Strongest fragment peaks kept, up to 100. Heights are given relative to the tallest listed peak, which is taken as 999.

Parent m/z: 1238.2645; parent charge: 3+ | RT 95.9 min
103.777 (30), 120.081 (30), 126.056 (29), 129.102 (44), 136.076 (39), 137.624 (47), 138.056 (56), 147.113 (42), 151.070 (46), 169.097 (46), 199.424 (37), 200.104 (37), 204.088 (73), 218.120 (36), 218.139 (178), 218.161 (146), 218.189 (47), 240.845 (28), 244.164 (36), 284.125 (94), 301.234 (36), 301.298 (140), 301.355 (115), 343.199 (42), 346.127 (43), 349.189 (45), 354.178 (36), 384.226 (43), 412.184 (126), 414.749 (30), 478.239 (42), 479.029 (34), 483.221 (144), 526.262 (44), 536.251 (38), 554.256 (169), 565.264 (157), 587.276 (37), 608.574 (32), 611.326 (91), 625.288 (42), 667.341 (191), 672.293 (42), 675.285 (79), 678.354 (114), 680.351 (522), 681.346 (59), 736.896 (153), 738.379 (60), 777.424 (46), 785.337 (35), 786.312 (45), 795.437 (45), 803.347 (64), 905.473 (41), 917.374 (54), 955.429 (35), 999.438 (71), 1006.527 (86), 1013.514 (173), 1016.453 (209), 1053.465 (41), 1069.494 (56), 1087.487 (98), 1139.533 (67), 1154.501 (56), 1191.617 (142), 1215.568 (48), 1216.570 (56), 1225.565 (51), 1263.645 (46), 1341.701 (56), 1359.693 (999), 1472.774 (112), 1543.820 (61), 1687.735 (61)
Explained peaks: 147.11: y1, 349.19: y3, 478.24: y4, 565.26: y5, 678.35: y6, 777.42: y7, 905.47: y8, 1006.53: y9, 1191.62: y11, 1359.69: y13, 680.35: y13^2, 1472.77: y14, 736.90: y14^2, 1543.82: y15, 1013.51: y20^2, 675.29: b6, 803.35: b7, 917.37: b8, 1016.45: b9, 1087.49: b10, 1215.57: b12, 1687.74: b17, 129.10: y1-H2O, 1341.70: y13-H2O, 785.34: b7-H2O, 786.31: b7-NH3, 999.44: b9-NH3, 1069.49: b10-H2O, 169.10: AP internal, 200.10: QA internal, 284.13: PGE internal, 346.13: TED internal, 354.18: GQAP internal, 384.23: QAAL internal, 412.18: PGEQ internal, 483.22: PGEQA internal, 554.26: PGEQAA internal, 1216.57: b12 iso1
Likeliest peptide: DTTEDLQNVAGASEGQAPGEQAALPAGQTQVLSEMAK
Match confidence: confident, 99%
Modified residues: none
Chemical formula: C153H250N44O61S
Theoretical neutral mass: 3711.7534 Da
Error: +4.9 ppm
Explained intensity: 67%
Backbone bonds with an ion: 19 of 36
Protein's organism: Mus musculus
Residues whose order the peaks leave open: D1-L6, G11-A12, S13-A17, P18-A22, P25-A26, G27-Q28, M35-A36

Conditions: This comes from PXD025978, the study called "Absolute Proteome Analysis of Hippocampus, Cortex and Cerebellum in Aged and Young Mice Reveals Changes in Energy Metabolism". The sample was taken from Mus musculus. Recorded for this sample: strain: C57BL/10J; extract: SDS lysate, MED FASP LysC and trypsin digest. The protease used was trypsin. Instrument: Q Exactive HF (fragmentation by HCD).